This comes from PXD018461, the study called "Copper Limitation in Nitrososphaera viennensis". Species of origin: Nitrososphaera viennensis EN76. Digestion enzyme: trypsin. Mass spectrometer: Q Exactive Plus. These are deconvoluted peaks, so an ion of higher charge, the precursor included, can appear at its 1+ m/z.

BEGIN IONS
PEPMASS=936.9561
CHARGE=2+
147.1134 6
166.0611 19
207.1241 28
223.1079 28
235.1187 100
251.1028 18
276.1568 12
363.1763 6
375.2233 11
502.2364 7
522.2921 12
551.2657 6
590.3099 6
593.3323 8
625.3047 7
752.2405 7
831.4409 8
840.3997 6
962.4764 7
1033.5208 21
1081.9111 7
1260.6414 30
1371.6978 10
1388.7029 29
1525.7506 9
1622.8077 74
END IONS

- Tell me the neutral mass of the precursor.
  1871.898 Da, obtained as 2 × (m/z − 1.00728).

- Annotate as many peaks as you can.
  147.11 y1; 207.12 PH-CO internal; 223.11 a2; 235.12 PH internal; 251.10 b2; 276.16 y2; 363.18 PHQ internal; 375.22 y3; 522.29 y4; 593.33 y5; 831.44 y7; 840.40 b7; 962.48 y8; 1033.52 y9; 1260.64 y11; 1388.70 y12; 1525.75 y13; 1622.81 y14

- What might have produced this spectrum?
  SYPHQNIAMTHAFVEK (secure, 99%)

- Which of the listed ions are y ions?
  y1, y2, y3, y4, y5, y7, y8, y9, y11, y12, y13 and y14.

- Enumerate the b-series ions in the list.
  b2 and b7.

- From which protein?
  Protein SirB1 N-terminal domain-containing protein (NVIE_002410, A0A060HMN0), residues 209 to 224.